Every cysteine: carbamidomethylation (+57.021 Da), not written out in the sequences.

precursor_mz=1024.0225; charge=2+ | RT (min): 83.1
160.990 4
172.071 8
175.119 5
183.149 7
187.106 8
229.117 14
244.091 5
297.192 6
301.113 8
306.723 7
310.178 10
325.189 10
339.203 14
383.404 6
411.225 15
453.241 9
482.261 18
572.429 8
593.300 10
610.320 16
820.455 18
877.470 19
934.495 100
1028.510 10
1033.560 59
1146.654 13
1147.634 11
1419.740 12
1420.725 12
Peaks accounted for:
y2 310.178
y3 411.225
y4 482.261
y5 610.320
y7 820.455
y8 877.470
y9 934.495
y10 1033.560
y11 1146.654
y14 1419.740
b2 229.117
y5-NH3 593.300
int. NG 172.071
int. GEG 244.091
int. NGE 301.113
int. PLQ 339.203
Candidates: {"LDVNGEGSELVGGPLQATYK": 0.99}
Calculated monoisotopic mass: 2046.0269 Da
Precursor mass error: +1.7 ppm
Matched intensity: 77%
Bonds covered: 11 of 19
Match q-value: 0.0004

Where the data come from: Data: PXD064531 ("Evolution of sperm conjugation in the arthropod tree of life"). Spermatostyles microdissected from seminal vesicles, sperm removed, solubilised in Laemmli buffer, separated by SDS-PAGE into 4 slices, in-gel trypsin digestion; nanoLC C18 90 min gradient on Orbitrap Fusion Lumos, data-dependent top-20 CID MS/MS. Sample details: organism: Cuerna striata; material: spermatostyles (pooled from several males); extract: SDS-PAGE gel slice, in-gel tryptic digest; fraction: gel slice 3. Peptides were produced with trypsin as the protease. MS instrument: Orbitrap Fusion Lumos.